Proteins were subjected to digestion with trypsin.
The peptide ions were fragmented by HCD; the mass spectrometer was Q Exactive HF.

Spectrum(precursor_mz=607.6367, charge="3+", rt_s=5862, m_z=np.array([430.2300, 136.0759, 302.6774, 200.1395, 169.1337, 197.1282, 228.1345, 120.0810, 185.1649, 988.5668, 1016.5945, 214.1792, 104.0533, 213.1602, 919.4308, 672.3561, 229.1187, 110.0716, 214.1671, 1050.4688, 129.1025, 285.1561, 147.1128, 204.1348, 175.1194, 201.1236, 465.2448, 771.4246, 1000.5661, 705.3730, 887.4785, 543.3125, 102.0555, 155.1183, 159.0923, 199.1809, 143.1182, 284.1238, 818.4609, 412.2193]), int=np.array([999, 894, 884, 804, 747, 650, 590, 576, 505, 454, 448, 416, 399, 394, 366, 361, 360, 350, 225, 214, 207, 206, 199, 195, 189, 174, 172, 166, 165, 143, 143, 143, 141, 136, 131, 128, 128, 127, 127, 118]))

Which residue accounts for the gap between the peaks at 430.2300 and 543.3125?
The gap is 113.0825, which matches leucine or isoleucine (L/I), residue mass 113.0841.

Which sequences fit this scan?
1. DLVHFSYGMVELPEGK (0.99)

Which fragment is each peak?
147.1128 y1 +K | 204.1348 y2 +G | 430.2300 y4 +PE | 543.3125 y5 +L | 672.3561 y6 +E | 771.4246 y7 +V | 229.1187 b2 +DL | 465.2448 b4 +VH | 919.4308 b8 | 1050.4688 b9 +M | 129.1025 y1-H2O | 412.2193 y4-H2O | 201.1236 a2 | 185.1649 int. LV-CO | 213.1602 int. LV | 284.1238 int. PEG | 102.0555 imm(E) | 104.0533 imm(M) | 110.0716 imm(H) | 120.0810 imm(F) | 136.0759 imm(Y)

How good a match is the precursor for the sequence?
By calculation the m/z is 607.6344, which means an error of +3.7 ppm.

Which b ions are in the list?
b2, b4, b8 and b9.

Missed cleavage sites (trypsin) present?
Count: 0.

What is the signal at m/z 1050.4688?
m/z 1050.4688 = b9; the first 9 residues (DLVHFSYGM), charge 1+.